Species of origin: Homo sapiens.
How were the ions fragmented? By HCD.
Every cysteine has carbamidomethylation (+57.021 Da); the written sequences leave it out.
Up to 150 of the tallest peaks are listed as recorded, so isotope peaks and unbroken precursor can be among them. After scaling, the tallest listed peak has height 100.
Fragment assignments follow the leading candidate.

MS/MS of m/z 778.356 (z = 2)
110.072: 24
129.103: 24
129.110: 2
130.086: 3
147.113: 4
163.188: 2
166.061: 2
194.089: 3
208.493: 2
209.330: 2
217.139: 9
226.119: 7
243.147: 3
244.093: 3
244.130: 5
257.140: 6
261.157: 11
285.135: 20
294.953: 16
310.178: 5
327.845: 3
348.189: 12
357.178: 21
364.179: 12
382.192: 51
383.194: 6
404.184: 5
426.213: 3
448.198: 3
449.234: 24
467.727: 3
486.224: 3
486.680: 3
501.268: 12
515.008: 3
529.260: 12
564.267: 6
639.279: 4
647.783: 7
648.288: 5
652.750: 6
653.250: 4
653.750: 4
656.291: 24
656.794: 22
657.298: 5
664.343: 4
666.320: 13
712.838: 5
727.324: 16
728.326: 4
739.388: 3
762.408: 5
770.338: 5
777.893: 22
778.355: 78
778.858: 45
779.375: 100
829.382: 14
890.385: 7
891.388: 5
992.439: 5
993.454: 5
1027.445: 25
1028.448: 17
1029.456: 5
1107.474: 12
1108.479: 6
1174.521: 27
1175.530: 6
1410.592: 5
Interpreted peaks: 147.113 is y1, 261.157 is y2, 348.189 is y3, 449.234 is y4, 564.267 is y5, 727.324 is y6, 890.385 is y7, 1027.445 is y8, 1174.521 is y9, 656.291 is y10 2+, 712.838 is y11 2+, 382.192 is b3, 529.260 is b4, 666.320 is b5, 829.382 is b6, 992.439 is b7, 1107.474 is b8, 129.103 is y1-H2O, 130.086 is y1-NH3, 243.147 is y2-H2O, 244.130 is y2-NH3, 647.783 is y10-NH3 2+, 364.179 is b3-H2O, 639.279 is b10-H2O 2+, 217.139 is a2, 501.268 is a4, 778.355 is precursor 2+, 257.140 is HF-CO internal, 285.135 is HF internal, 448.198 is FHY internal, 110.072 is imm H, 383.194 is b3 M+1, 648.288 is y10-NH3 2+ M+1, 656.794 is y10 2+ M+1, 657.298 is y10 2+ M+2, 728.326 is y6 M+1, 778.858 is precursor 2+ M+1, 891.388 is y7 M+1, 1028.448 is y8 M+1, 1029.456 is y8 M+2, 1108.479 is b8 M+1, 1175.530 is y9 M+1
Top hit: MLHFHYYDTSNK, very strong, 99%
Modifications: none
Molecular formula: C71H98N18O20S
Matched intensity: 71%
Bonds covered: 11 of 11
Observed mass: 1554.697 Da
Residues whose order the peaks leave open: none